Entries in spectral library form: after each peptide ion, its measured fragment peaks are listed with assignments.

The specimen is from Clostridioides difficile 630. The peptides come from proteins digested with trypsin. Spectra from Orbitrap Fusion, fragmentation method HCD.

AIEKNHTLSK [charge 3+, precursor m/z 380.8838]
	147.11,26 <y1+>
	157.13,100 <a2+>
	171.11,5
	173.43,10
	173.45,19
	175.12,8
	185.13,10 <b2+>
	187.14,5 <int(TL-CO)>
	199.11,5
	208.11,6
	215.14,12 <int(TL)>
	216.13,13 <y2-H2O+>
	222.12,6
	230.15,5
	234.14,43 <y2+>
	235.08,5
	239.11,10 <int(HT)>
	240.14,14
	252.11,14 <int(NH)>
	335.14,5 <int(NHT-H2O)>
	347.23,10 <y3+>
	352.21,5
	353.16,9 <int(NHT)>
	404.26,5
	411.17,6
	446.21,5
	448.28,11 <y4+>
	463.25,10
	481.25,10 <int(KNHT)>
	501.32,13
	509.25,5
	520.24,6
	567.33,6 <y5-H2O+>
	585.33,5 <y5+>
	592.29,7
	598.34,6
	615.36,10
	681.38,6 <y6-H2O+>
	682.37,7
	699.38,11 <y6+>
Est. probability: 0.99

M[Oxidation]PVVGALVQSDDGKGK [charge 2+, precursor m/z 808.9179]
	162.37,5
	163.64,6
	173.44,100
	179.45,5
	181.10,12 <b2-CH4SO+>
	245.10,20 <b2+>
	275.05,6
	280.16,21 <b3-CH4SO+>
	326.15,9 <b3-H2O+>
	344.16,25 <b3+>
	389.25,12 <y4+>
	443.23,10 <b4+>
	573.88,7
	706.34,14 <y7+>
	834.39,11 <y8+>
	933.47,15 <y9+>
	1046.54,9 <y10+>
	1117.57,9 <y11+>
	1174.60,44 <y12+>
	1273.67,17 <y13+>
Est. probability: 0.99

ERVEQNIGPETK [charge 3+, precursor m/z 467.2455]
	147.11,20 <y1+>
	157.06,11
	169.10,16
	173.43,68
	173.45,32
	175.07,15
	175.12,14
	203.07,11
	223.11,13
	227.10,12 <int(PE)>
	237.12,76
	248.16,50 <y2+>
	262.15,29
	284.13,14 <int(GPE)>
	286.15,13 <b2+>
	337.11,12
	367.21,20 <b3-H2O+>
	380.21,12
	385.17,12 <int(GPET)>
	386.20,13
	413.23,11
	439.23,24
	474.25,28 <y4+>
	496.25,14 <b4-H2O+>
	513.28,19 <int(RVEQ)>
	514.26,36 <b4+>
	531.28,100 <y5+>
	591.31,28
	624.32,11 <b5-H2O+>
	642.32,38 <b5+>
	644.36,21 <y6+>
	651.27,11
	662.35,19
	668.30,53
	669.30,26
	728.38,19
	739.35,16 <b6-NH3+>
	756.37,81 <b6+>
	758.39,11
	759.40,21
Est. probability: 0.99

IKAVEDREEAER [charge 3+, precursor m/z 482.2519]
	147.11,3
	155.08,3
	157.11,2 <y1-H2O+>
	158.09,5 <y1-NH3+>
	159.11,6
	173.42,7
	173.44,44
	175.12,17 <y1+>
	187.14,4
	245.07,4 <int(ED)>
	375.20,8 <y3+>
	395.20,13 <y6++>
	432.17,4
	438.88,5
	439.21,7
	452.71,16 <y7++>
	453.22,5
	460.77,9
	474.74,10
	546.33,6
	566.77,13 <y9++>
	584.77,4
	602.28,100 <y10++>
	666.33,37 <y11++>
	670.65,3
	720.35,5
	806.39,5
	807.40,8
	887.40,6
	1016.44,5 <y8-NH3+>
Est. probability: 0.99

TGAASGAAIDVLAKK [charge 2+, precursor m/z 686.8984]
	148.60,5
	159.08,32 <b2+>
	173.43,100
	173.45,17
	185.09,6
	200.14,6
	230.11,47 <b3+>
	287.14,7
	312.12,9
	330.13,16
	346.25,10 <y3+>
	350.88,6
	359.03,9
	361.02,7
	423.99,8
	429.20,9
	497.32,6
	498.23,7 <b7-H2O+>
	673.43,9 <y6+>
	760.42,10
	786.45,14
	831.46,14
	857.55,18 <y8+>
	928.59,10 <y9+>
	944.55,18
	985.60,15 <y10+>
	1072.64,25 <y11+>
	1144.66,9
Est. probability: 0.90

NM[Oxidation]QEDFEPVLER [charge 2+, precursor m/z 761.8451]
	147.11,9
	169.13,13 <int(PV-CO)>
	170.09,19
	171.11,9
	173.09,10
	173.43,45
	173.45,14
	175.12,35 <y1+>
	181.06,48
	181.10,9
	182.07,12
	197.13,15 <int(PV)>
	198.09,14 <b2-CH4SO+>
	201.09,15
	217.08,14
	244.09,10
	245.06,14 <b2-NH3+>
	262.09,44 <b2+>
	294.18,18
	304.16,16 <y2+>
	309.12,9
	326.14,9 <b3-CH4SO+>
	340.15,14
	357.18,15
	405.21,11
	417.24,13 <y3+>
	468.21,9
	536.16,10
	596.35,11
	613.37,100 <y5+>
	673.36,10
	742.41,25 <y6+>
	889.47,49 <y7+>
	893.02,9
	986.49,9 <y8-H2O+>
	1004.51,60 <y8+>
	1115.53,11 <y9-H2O+>
	1133.55,44 <y9+>
	1244.59,21 <y10-NH3+>
	1261.61,38 <y10+>
Est. probability: 0.99